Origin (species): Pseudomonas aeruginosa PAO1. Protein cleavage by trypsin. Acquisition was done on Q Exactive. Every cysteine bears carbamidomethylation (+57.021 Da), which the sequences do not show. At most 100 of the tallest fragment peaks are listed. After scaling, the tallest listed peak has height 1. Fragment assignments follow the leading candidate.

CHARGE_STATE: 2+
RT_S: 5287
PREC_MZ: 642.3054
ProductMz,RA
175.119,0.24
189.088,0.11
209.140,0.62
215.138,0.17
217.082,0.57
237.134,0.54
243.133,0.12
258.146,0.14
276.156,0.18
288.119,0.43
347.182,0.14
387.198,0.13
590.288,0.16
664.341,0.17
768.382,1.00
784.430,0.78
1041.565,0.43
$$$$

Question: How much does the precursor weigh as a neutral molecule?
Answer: 1282.596 Da. Working: subtract the proton mass 1.00728 from the m/z, then multiply by 2.

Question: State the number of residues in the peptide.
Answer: It contains 11 residues.

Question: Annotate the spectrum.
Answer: y1 at 175.12 | y3 at 387.20 | y6 at 768.38 | b2 at 217.08 | b3 at 288.12 | a2 at 189.09

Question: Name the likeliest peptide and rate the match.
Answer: SEALDPFHPDR
Reliability: secure, 99%

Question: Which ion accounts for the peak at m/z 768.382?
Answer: The peak at m/z 768.382 is assigned to y6, which represents the last 6 residues (PFHPDR), charge 1+.

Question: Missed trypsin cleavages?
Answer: It has none.

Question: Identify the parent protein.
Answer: Signal recognition particle protein (ffh, Q9HXP8), residues 279 to 289.

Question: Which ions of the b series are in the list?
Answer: b2 and b3.